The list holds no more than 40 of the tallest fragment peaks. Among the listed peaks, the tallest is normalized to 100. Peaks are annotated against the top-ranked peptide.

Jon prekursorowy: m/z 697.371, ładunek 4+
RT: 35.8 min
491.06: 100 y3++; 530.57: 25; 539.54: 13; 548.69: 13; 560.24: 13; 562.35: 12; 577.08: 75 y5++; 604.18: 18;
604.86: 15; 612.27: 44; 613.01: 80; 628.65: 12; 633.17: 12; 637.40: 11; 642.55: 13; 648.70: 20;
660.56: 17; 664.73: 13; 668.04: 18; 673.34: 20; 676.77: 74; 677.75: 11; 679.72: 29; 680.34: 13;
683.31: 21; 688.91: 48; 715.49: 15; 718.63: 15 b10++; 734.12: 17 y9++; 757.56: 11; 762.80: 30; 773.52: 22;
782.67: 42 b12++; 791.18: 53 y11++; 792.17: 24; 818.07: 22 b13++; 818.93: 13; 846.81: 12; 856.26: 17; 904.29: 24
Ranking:
  EEEEQK[+304.2071]EGGDGAAGDPK[+304.2071]K[+304.2071] - 99%
Formula: C99[13C]21H195N25[15N]6O43 | Calculated monoisotopic mass: 2785.4552 Da | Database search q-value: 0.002 | Order taken from the database: E1-E7, G11-A12, G14-D15, P16-K18

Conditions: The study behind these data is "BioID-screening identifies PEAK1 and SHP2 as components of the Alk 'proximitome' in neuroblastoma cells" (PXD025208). The material is from Homo sapiens. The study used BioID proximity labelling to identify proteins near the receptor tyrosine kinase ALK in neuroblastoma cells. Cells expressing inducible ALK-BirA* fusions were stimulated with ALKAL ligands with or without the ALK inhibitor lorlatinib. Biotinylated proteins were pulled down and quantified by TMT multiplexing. Experimental condition: strain: neuroblastoma cell line expressing inducible ALK-BirA*; material: cells; extract: streptavidin pull-down of biotinylated proteins. Digestion: trypsin. The measurements used Orbitrap Fusion Lumos as the mass spectrometer and CID for fragmentation. Fragment m/z values are accurate only to about 0.5.